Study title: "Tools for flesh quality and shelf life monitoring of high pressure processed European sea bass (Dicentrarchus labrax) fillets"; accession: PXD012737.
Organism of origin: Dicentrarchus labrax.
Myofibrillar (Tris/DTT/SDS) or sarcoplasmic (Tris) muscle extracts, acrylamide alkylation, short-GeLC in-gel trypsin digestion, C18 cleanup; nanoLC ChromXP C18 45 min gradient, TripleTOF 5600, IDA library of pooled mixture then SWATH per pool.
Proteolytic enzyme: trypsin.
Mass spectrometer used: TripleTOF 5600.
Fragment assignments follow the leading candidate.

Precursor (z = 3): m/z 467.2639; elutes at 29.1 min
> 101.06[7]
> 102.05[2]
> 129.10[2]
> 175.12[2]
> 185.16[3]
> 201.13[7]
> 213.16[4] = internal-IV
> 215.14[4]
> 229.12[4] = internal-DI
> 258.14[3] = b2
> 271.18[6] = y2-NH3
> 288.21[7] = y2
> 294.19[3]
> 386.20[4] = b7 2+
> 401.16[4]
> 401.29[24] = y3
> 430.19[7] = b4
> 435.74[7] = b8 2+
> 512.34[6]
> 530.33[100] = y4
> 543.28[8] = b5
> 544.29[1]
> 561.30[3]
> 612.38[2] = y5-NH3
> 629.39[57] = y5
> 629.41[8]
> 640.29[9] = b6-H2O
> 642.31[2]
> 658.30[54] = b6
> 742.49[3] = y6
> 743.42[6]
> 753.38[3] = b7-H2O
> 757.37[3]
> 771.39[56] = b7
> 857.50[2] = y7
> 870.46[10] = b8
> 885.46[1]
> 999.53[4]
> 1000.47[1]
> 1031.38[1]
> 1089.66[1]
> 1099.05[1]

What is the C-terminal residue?
Arginine, written R.

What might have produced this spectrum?
KEGDIDIVELLR
Match confidence: confident
Other contenders: none close

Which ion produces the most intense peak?
What appears at m/z 530.33 is y4, namely the last 4 residues (ELLR), charge 1+.

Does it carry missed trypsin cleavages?
Number missed: 1, directly after K1.

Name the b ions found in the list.
b2, b4, b5, b6, b7 and b8.

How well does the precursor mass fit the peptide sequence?
The error is -1.4 ppm relative to the theoretical m/z of 467.2646.